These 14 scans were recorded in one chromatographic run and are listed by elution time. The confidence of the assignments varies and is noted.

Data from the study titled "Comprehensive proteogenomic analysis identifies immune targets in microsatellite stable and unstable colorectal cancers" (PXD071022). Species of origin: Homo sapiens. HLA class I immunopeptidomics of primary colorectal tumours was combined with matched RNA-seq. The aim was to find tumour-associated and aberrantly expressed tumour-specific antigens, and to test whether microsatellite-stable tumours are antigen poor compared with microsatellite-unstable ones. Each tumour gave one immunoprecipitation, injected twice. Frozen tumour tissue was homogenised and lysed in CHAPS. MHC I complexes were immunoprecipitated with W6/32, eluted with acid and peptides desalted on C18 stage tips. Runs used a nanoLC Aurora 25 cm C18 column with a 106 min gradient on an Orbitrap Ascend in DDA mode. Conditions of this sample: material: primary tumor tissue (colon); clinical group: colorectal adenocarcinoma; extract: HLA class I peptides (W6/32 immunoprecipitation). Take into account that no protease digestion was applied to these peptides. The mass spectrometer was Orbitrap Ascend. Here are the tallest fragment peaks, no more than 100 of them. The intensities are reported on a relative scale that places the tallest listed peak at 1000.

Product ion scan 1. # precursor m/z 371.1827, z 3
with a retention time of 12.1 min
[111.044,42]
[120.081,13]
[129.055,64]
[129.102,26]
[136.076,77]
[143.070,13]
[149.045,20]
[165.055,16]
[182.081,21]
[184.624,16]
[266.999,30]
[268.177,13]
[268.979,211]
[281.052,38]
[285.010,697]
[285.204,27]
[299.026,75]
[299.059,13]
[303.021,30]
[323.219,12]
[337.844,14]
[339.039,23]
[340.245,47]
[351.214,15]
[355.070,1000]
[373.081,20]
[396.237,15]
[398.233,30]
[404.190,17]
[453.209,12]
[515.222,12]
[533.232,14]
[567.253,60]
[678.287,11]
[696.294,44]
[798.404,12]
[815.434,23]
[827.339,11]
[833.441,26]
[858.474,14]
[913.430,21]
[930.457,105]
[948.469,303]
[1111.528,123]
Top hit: RKMENRDY [fairly confident]
Elemental formula: C45H74N16O15S
Precursor mass error: +2.0 ppm
Protein match: Bromodomain-containing protein 2 (BRD2, P25440)
Assigned peaks:
- precursor, 1111.528
- b7, 930.457
- Y immonium, 136.076
- y4, 567.253
- y5, 696.294
- b3-18, 398.233
- b2, 285.204
- b6, 815.434
- y1, 182.081
- b7-17, 913.430
- b2-17, 268.177
- b6-17, 798.404
- y3, 453.209
- y5-18, 678.287
- y6, 827.339

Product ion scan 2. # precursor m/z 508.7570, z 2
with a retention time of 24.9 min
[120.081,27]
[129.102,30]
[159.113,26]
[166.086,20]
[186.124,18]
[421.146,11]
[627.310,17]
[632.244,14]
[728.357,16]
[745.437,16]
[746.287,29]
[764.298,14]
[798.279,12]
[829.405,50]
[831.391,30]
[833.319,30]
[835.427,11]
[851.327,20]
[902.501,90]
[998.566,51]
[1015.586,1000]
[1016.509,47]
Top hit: GKSFASKEY [leaning]
Assigned peaks:
- precursor, 1016.509
- y7, 831.391
- F immonium, 120.081
- b2, 186.124
- b8, 835.427

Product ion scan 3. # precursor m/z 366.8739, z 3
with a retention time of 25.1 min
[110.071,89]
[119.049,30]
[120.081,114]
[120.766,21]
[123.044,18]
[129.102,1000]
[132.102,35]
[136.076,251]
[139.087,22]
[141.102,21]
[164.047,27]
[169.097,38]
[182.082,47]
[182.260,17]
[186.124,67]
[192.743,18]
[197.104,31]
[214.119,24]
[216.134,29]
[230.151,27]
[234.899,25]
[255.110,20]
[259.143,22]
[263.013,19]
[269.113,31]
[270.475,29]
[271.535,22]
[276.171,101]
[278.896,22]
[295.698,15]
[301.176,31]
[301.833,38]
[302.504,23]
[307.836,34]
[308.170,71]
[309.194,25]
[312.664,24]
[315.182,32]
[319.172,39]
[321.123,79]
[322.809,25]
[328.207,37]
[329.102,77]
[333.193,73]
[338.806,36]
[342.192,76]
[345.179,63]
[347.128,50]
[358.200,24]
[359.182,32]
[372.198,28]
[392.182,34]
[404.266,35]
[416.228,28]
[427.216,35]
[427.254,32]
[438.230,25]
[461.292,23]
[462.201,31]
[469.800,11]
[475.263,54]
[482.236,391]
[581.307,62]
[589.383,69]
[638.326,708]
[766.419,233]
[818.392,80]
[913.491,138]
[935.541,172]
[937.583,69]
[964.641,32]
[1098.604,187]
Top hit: GKFKGVGRSY [confident]
Elemental formula: C50H79N15O13
Precursor mass error: +1.5 ppm
Protein match: Endoribonuclease Dicer (DICER1, Q9UPY3)
Assigned peaks:
- y6, 638.326
- y4, 482.236
- Y immonium, 136.076
- y7, 766.419
- precursor, 1098.604
- y8, 913.491
- F immonium, 120.081
- b3, 333.193
- b2, 186.124
- y5, 581.307
- y1, 182.082
- b2-17, 169.097
- KFK internal, 404.266
- b3-18, 315.182
- y2, 269.113
- b6^2, 309.194
- GVG internal, 214.119
- b4, 461.292

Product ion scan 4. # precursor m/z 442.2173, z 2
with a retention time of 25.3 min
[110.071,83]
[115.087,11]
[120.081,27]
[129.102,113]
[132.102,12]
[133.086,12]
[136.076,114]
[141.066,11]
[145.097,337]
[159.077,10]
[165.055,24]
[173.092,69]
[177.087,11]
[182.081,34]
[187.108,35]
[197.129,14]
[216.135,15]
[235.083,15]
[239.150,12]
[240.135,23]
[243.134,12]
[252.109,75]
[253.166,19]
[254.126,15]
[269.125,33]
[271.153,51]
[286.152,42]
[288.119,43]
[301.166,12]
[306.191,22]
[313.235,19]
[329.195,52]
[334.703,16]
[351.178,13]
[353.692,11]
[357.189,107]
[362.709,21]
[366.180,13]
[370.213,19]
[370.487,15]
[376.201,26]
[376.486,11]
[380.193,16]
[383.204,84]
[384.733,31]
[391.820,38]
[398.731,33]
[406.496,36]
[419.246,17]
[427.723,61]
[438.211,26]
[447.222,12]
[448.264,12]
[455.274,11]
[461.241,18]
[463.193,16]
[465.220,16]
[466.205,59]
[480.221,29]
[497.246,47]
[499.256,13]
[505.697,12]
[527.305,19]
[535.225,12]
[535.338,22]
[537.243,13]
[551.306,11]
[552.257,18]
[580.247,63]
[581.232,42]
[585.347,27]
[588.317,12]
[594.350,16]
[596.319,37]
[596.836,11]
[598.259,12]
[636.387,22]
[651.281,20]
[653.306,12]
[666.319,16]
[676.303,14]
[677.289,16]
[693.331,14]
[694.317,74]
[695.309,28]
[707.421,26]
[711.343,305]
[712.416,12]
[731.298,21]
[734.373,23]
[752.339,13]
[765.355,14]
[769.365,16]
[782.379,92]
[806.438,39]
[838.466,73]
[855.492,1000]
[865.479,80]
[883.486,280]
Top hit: TADVNHNL [confident]
Elemental formula: C36H58N12O14
Precursor mass error: +0.6 ppm
Protein match: UDP-N-acetylhexosamine pyrophosphorylase (UAP1, Q16222)
Assigned peaks:
- a2, 145.097
- y6, 711.343
- y7, 782.379
- y3, 383.204
- H immonium, 110.071
- y6-17, 694.317
- b2, 173.092
- DVNH internal, 466.205
- y4, 497.246
- b3, 288.119
- y5, 596.319
- y4-17, 480.221
- VNHN internal, 465.220
- y7-17, 765.355
- y6-18, 693.331
- b7, 752.339
- VNH internal, 351.178
- y3-17, 366.180
- y1, 132.102

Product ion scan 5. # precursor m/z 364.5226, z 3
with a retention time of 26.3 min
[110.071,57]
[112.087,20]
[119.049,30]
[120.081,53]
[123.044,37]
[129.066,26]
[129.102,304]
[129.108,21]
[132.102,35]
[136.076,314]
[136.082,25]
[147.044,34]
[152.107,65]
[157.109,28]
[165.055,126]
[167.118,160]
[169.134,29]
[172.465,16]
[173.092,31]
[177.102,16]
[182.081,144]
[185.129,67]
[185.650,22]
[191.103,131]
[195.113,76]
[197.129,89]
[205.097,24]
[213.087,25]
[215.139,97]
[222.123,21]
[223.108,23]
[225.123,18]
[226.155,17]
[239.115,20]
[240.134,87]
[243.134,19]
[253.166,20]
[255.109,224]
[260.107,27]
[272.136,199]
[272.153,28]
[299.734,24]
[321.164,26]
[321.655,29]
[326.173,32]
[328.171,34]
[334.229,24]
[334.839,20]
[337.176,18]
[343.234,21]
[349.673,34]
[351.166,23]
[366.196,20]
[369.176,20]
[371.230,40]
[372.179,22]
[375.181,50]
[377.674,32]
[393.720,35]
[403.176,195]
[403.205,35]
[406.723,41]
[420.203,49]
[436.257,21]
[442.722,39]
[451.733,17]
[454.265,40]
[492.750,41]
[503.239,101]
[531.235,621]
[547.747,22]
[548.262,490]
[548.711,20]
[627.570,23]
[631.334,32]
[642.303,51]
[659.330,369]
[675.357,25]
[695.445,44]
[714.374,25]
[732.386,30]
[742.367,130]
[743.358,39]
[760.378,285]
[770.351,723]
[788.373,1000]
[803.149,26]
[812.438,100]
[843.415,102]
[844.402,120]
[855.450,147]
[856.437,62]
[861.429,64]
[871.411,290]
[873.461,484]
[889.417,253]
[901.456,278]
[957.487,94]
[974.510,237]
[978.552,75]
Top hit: DRMQKEITA [confident]
Elemental formula: C44H78N14O16S
Precursor mass error: +1.7 ppm
Assigned peaks:
- b6, 788.373
- b4, 531.235
- a7, 873.461
- b5, 659.330
- a6, 760.378
- b7, 901.456
- b2-17, 255.109
- b2, 272.136
- b3, 403.176
- y2, 191.103
- a4, 503.239
- b5-17, 642.303
- a3, 375.181
- b8-18^2, 492.750
- KEI internal, 371.230
- b7-17^2, 442.722
- a5, 631.334
- y2-18, 173.092
- b5-17^2, 321.655
- b5-18^2, 321.164
- R-17 immonium, 112.087

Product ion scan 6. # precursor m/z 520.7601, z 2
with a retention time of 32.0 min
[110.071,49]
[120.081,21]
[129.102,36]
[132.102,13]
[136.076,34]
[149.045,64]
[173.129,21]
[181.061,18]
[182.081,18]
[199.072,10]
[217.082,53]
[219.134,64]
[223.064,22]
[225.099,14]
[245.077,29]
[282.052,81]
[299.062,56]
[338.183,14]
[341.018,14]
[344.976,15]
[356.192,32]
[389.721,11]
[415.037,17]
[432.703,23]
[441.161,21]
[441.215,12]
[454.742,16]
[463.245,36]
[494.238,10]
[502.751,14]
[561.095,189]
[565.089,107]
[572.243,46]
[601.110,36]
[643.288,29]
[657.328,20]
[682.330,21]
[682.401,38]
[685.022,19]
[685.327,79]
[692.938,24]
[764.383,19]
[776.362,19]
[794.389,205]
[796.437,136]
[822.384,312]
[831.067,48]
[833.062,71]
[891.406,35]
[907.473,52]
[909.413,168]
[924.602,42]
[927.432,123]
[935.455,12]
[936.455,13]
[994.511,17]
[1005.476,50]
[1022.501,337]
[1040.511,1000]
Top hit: DENGRIHSL [confident]
Elemental formula: C42H69N15O16
Precursor mass error: +0.9 ppm
Protein match: Stonin-2 (STON2, Q8WXE9)
Assigned peaks:
- precursor, 1040.511
- b7, 822.384
- a7, 794.389
- b8, 909.413
- y7, 796.437
- b6, 685.327
- y2, 219.134
- a2, 217.082
- y8-18, 907.473
- H immonium, 110.071
- b5, 572.243
- y6, 682.401
- y8^2, 463.245
- b8-18, 891.406
- y3, 356.192
- b2, 245.077
- a6, 657.328
- y3-18, 338.183
- y1, 132.102
- y7-18^2, 389.721

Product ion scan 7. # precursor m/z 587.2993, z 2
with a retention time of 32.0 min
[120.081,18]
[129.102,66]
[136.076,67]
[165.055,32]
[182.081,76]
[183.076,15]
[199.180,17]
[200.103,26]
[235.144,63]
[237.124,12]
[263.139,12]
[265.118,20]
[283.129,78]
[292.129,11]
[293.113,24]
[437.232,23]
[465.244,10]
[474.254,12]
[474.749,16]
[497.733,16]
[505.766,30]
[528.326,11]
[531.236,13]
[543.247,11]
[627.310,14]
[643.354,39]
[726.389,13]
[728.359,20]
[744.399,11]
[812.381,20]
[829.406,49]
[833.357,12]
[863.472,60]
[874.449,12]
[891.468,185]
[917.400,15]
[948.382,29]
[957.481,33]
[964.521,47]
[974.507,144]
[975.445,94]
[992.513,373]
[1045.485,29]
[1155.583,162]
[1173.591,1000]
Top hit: KKRDDTFTY [confident]
Elemental formula: C52H80N14O17
Precursor mass error: +1.2 ppm
Protein match: Pleckstrin homology domain-containing family G member 1 (PLEKHG1, Q9ULL1)
Assigned peaks:
- precursor, 1173.591
- b8, 992.513
- b7, 891.468
- b8-18, 974.507
- y2, 283.129
- y1, 182.081
- Y immonium, 136.076
- a7, 863.472
- a8, 964.521
- b5, 643.354
- y8, 1045.485
- b7-18^2, 437.232
- y2-18, 265.118
- F immonium, 120.081
- y7, 917.400
- b6-18, 726.389
- b7-17, 874.449
- b4, 528.326
- b6, 744.399

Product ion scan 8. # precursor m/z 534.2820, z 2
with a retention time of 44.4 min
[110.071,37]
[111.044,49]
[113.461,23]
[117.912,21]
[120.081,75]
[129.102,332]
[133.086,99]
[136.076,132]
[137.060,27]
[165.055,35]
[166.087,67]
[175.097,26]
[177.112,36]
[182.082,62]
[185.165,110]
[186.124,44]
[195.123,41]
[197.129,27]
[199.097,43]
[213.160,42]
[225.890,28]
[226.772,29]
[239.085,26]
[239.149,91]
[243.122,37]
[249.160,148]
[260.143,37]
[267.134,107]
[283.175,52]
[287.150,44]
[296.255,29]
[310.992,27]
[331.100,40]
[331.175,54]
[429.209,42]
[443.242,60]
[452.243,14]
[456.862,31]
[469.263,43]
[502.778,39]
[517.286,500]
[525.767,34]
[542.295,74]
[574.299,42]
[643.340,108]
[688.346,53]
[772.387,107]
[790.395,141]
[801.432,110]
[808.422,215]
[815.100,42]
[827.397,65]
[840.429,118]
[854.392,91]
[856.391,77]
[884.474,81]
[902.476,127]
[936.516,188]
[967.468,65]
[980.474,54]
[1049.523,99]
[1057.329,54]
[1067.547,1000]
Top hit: MKDGQKITF [confident]
Elemental formula: C47H78N12O14S
Precursor mass error: +1.2 ppm
Protein match: DnaJ homolog subfamily A member 1 (DNAJA1, P31689)
Assigned peaks:
- y7, 808.422
- y8, 936.516
- b8, 902.476
- b7, 801.432
- y2, 267.134
- b8-18, 884.474
- F immonium, 120.081
- y1, 166.087
- b6, 688.346
- KDGQ internal, 429.209
- b2, 260.143
- precursor-17^2, 525.767

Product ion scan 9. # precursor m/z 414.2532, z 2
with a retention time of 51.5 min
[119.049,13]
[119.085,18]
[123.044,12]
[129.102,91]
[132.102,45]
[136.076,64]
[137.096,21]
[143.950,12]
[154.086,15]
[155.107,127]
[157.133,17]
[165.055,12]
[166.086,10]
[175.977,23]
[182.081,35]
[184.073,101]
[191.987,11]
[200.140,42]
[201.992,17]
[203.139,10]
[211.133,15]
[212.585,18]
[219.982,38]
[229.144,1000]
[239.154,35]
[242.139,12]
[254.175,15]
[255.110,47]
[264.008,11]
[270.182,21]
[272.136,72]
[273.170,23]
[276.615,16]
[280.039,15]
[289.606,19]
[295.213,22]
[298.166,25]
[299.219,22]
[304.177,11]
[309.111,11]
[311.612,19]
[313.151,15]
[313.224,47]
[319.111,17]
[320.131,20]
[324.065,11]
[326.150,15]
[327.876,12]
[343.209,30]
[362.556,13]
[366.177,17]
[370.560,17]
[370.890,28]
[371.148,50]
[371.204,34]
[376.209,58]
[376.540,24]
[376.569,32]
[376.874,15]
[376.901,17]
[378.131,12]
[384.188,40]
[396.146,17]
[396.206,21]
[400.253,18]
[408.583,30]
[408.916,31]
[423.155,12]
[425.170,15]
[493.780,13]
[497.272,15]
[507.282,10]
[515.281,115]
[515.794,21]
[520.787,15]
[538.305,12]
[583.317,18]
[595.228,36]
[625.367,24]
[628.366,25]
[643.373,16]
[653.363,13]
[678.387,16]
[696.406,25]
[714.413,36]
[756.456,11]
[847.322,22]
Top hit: AKIPGTGAL [fairly confident]
Elemental formula: C37H66N10O11
Precursor mass error: +0.7 ppm
Protein match: Reticulon-2 (RTN2, O75298)
Assigned peaks:
- y6, 515.281
- b3, 313.224
- y1, 132.102
- b2, 200.140
- b8, 696.406
- y7, 628.366
- b7, 625.367
- b3-18, 295.213
- b8-18, 678.387
- y6-18, 497.272
- y8, 756.456
- y2, 203.139

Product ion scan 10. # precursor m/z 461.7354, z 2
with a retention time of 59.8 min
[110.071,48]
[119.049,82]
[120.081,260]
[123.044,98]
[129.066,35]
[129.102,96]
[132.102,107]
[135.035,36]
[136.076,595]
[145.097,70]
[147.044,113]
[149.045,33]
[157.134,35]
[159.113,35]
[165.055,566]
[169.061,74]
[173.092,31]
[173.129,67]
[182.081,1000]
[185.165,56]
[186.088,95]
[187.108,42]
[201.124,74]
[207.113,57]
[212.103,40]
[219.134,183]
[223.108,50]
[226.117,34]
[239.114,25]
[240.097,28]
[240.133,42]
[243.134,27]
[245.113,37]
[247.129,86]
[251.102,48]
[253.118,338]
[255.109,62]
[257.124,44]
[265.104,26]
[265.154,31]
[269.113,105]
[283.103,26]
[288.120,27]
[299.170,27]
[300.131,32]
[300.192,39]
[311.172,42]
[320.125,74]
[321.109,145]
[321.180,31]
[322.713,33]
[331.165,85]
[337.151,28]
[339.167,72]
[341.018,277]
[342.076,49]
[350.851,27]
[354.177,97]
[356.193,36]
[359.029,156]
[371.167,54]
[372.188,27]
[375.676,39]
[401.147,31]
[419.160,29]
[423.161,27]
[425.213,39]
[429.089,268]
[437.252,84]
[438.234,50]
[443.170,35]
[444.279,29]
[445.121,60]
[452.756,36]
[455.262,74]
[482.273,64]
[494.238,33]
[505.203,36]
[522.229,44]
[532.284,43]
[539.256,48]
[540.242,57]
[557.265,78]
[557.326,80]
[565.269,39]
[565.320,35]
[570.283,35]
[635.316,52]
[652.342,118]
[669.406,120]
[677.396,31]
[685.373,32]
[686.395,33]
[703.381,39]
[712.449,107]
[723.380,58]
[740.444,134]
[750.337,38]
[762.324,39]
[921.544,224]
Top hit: GQNASVLAY [confident]
Elemental formula: C40H63N11O14
Precursor mass error: +0.7 ppm
Protein match: Kinesin-like protein KIF22 (KIF22, Q14807)
Assigned peaks:
- y1, 182.081
- Y immonium, 136.076
- y2, 253.118
- b7-18, 652.342
- b2, 186.088
- b6, 557.265
- b2-17, 169.061
- b8-18, 723.380
- b6-17, 540.242
- b4, 371.167
- b6-18, 539.256
- SVL internal, 300.192
- b3, 300.131
- NASV internal, 372.188
- b3-17, 283.103

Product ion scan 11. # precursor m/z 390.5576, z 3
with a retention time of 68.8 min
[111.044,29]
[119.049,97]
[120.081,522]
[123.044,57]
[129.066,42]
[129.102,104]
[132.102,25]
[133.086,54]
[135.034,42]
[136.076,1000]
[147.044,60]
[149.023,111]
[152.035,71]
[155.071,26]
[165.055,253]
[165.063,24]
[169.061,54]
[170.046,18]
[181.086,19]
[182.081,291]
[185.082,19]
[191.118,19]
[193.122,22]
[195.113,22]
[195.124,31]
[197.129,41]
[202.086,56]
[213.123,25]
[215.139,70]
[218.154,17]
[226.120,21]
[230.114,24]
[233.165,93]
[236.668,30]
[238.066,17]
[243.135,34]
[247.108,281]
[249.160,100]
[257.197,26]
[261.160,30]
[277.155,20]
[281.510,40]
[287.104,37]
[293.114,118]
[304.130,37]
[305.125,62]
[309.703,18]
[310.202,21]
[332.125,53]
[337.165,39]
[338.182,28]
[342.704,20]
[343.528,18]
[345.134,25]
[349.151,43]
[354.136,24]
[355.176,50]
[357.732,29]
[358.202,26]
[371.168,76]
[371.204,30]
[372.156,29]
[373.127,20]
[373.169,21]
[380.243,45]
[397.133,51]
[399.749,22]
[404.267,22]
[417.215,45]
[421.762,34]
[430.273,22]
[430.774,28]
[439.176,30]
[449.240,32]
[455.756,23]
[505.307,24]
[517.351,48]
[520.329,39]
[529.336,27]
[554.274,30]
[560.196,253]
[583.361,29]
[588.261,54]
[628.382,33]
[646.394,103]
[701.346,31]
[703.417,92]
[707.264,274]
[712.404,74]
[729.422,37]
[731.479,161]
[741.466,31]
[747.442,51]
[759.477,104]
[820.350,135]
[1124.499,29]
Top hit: KKFLELTQY [confident]
Elemental formula: C56H88N12O15
Precursor mass error: +1.5 ppm
Protein match: Phospholipid-transporting ATPase VB (ATP10B, O94823)
Assigned peaks:
- Y immonium, 136.076
- F immonium, 120.081
- y1, 182.081
- a6, 731.479
- y2-17, 293.114
- b2^2, 129.102
- b6, 759.477
- b5, 646.394
- b4, 517.351
- b6^2, 380.243
- b7-18^2, 421.762
- b5-18, 628.382
- b6-18, 741.466
- b2, 257.197
- b3, 404.267

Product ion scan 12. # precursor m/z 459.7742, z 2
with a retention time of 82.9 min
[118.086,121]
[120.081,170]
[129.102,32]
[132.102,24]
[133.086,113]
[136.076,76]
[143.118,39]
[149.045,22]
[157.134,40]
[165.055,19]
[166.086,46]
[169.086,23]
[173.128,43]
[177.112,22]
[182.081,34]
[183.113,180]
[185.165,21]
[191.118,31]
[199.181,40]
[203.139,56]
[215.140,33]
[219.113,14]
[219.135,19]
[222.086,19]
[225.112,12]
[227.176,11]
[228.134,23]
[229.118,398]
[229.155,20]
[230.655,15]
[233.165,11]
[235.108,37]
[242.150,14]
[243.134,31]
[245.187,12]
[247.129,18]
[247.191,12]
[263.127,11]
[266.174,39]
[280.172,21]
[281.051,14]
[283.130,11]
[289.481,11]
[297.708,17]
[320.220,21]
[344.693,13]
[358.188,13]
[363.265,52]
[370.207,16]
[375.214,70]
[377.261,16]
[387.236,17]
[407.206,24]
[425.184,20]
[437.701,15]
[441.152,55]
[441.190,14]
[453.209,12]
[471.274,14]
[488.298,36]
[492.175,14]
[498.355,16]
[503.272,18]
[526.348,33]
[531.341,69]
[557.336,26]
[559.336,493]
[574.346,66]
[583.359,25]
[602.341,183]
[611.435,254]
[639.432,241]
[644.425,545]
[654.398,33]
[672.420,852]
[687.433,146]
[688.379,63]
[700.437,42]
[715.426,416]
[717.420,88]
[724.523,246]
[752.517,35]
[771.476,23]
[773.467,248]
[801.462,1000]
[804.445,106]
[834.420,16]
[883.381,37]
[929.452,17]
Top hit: FARIAIEV [confident]
Elemental formula: C43H71N11O11
Precursor mass error: +0.4 ppm
Protein match: Ribonucleases P/MRP protein subunit POP1 (POP1, Q99575)
Assigned peaks:
- b7, 801.462
- b6, 672.420
- a6, 644.425
- b5, 559.336
- y2-18, 229.118
- a7, 773.467
- F immonium, 120.081
- y1, 118.086
- b3, 375.214
- a5, 531.341
- y6, 700.437
- b4, 488.298
- IE-28 internal, 215.140
- a2, 191.118
- IE internal, 243.134
- y7, 771.476
- b5^2, 280.172
- y2, 247.129
- b4-17, 471.274
- b2, 219.113
- b3-17, 358.188

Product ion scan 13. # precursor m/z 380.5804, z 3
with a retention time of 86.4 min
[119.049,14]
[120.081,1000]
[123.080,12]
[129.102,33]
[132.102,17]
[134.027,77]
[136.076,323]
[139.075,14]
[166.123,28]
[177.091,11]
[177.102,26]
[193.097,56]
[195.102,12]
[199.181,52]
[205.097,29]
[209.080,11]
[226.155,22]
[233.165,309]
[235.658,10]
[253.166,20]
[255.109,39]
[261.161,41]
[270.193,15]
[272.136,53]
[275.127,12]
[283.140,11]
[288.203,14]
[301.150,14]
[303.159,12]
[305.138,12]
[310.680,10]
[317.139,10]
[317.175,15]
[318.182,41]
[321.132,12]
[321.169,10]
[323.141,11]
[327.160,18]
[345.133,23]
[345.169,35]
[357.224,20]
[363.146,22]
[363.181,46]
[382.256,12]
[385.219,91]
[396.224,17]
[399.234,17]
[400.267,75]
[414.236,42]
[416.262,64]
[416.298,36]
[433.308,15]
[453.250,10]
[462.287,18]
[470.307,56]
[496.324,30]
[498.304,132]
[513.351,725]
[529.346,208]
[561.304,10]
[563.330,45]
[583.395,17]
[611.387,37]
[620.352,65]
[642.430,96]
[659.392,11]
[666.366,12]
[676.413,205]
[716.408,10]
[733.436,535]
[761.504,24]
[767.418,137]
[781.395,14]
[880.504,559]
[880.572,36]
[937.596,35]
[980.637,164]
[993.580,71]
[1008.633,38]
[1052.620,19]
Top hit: DRLLLIRGAL [fairly confident]
Elemental formula: C51H94N16O13
Precursor mass error: +0.7 ppm
Protein match: Conserved oligomeric Golgi complex subunit 5 (COG5, Q9UP83)
Assigned peaks:
- y5, 529.346
- a9, 980.637
- b4, 498.304
- y6, 642.430
- b3, 385.219
- y4, 416.262
- a4, 470.307
- b2, 272.136
- b2-17, 255.109
- b9, 1008.633
- b5, 611.387
- b7, 880.572
- b8, 937.596
- a3, 357.224
- y1, 132.102
- a5, 583.395
- y4-17, 399.234
Likely interfering peptide: FLFGYPKRL, charge 3, m/z 380.89; its peaks: b2 261.161, y2 288.203, y3 416.298, y4 513.351, y5 676.413, y6 733.436, y7 880.504

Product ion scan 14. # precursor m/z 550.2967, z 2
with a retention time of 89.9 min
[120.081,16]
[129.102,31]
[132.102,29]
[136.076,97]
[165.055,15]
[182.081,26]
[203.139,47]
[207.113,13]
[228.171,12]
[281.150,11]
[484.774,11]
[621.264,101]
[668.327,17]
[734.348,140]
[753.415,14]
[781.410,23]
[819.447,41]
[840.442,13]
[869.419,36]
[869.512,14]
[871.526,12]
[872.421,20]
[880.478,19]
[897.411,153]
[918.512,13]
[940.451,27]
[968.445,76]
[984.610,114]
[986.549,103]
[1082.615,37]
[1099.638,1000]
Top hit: VKFPSIM[Oxidation]VY [fairly confident]
Elemental formula: C53H82N10O13S
Precursor mass error: +0.4 ppm
Protein match: Protein sel-1 homolog 3 (SEL1L3, Q68CR1)
Assigned peaks:
- Y immonium, 136.076
- b7, 819.447
- y1, 182.081
- y7, 872.421
- F immonium, 120.081
- b8, 918.512
- b2, 228.171
- y2, 281.150